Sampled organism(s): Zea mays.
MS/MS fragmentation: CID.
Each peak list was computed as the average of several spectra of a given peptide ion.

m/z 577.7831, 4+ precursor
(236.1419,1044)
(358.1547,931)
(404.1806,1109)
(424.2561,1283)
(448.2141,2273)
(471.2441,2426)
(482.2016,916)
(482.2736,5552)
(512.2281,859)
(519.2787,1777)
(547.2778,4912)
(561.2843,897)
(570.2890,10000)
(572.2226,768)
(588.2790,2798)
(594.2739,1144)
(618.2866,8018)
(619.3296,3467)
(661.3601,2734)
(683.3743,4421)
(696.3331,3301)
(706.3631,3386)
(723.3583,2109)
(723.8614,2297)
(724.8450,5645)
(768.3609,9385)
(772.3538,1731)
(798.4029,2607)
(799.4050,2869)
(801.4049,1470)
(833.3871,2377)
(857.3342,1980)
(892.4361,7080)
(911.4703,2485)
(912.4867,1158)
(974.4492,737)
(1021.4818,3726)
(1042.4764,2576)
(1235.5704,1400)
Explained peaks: 482.2736 is y4; 519.2787 is a6; 547.2778 is b6; 618.2866 is y10^2; 619.3296 is y5; 696.3331 is y12^2; 706.3631 is y6; 724.8450 is y13^2; 768.3609 is y14^2; 892.4361 is y7; 974.4492 is b11; 1021.4818 is y8; 1235.5704 is y10
Sequence: YVGVAGPESGGVDVEWSHHIGR (prob. 99%)
Elemental formula: C102H150N30O32
Theoretical neutral mass: 2307.1032 Da
Share of listed intensity explained: 50%
Backbone bonds with an ion: 11 of 21
Residues the ladder does not order: Y1-G6, P7-E8, D13-V14, H19-R22